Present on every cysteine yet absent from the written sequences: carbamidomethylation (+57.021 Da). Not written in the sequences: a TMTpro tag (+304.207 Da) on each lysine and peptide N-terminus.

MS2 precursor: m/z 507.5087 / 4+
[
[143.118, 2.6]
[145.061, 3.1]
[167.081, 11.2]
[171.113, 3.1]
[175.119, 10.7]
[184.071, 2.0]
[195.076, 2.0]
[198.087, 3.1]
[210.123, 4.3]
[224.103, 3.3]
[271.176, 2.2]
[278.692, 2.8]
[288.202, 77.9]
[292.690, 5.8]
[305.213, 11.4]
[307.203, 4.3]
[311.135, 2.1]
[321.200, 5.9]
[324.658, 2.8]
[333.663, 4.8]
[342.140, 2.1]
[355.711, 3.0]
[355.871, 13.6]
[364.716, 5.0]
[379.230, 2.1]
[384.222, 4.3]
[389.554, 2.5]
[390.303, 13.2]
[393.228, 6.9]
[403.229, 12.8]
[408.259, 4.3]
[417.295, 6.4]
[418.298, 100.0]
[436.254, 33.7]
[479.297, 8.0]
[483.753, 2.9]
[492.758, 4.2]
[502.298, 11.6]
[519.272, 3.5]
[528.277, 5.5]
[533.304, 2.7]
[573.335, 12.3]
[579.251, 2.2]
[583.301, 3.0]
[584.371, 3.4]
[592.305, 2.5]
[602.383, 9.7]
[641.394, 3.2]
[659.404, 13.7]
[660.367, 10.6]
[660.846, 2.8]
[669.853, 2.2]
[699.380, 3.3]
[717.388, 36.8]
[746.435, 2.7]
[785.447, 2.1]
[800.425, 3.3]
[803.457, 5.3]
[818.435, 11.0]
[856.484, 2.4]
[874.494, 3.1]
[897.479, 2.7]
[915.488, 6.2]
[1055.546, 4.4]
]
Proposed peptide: LPSGSGAAS[+79.9663]PTGSAVDIR [99%]
PTMs: phosphorylation on S9
Theoretical neutral mass: 2026.0057 Da
Mass error: +0.0 ppm
Intensity explained: 71%
Bonds covered: 15 of 17
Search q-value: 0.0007
Protein match: Neuroblast differentiation-associated protein AHNAK (AHNAK, Q09666)
Location: 208-225
Neutral mass: 2026.006 Da
Residues whose order the peaks leave open: P2-S3, A8-S9
Assignments: 418.298 is b1; 288.202 is y2; 717.388 is y7; 659.404 is b4; 390.303 is a1; 403.229 is y3; 573.335 is y5; 502.298 is y4; 305.213 is whole tag; 818.435 is y8; 175.119 is y1; 660.367 is y6; 602.383 is b3; 915.488 is y9; 528.277 is y11-H3PO4++; 803.457 is b6; 1055.546 is y11-H3PO4; 492.758 is y10-H3PO4++; 584.371 is b3-H2O; 800.425 is y8-H2O; 699.380 is y7-H2O; 641.394 is b4-H2O; 874.494 is b7; 145.061 is internal-SG; 171.113 is internal-AV; 746.435 is b5; 897.479 is y9-H2O; 143.118 is internal-AV-CO; 592.305 is y13-H3PO4++; 856.484 is b7-H2O; 271.176 is y2-NH3; 785.447 is b6-H2O

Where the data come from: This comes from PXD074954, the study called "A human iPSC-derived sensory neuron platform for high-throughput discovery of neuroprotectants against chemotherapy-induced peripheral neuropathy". The sample was taken from Homo sapiens. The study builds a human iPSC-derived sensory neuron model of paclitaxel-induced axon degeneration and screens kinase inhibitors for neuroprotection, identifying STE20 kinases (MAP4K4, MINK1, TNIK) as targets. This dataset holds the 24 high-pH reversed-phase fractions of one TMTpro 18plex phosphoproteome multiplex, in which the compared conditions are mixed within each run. The peptides come from proteins digested with trypsin. For these measurements the instrument was Orbitrap Ascend and fragmentation was done by HCD.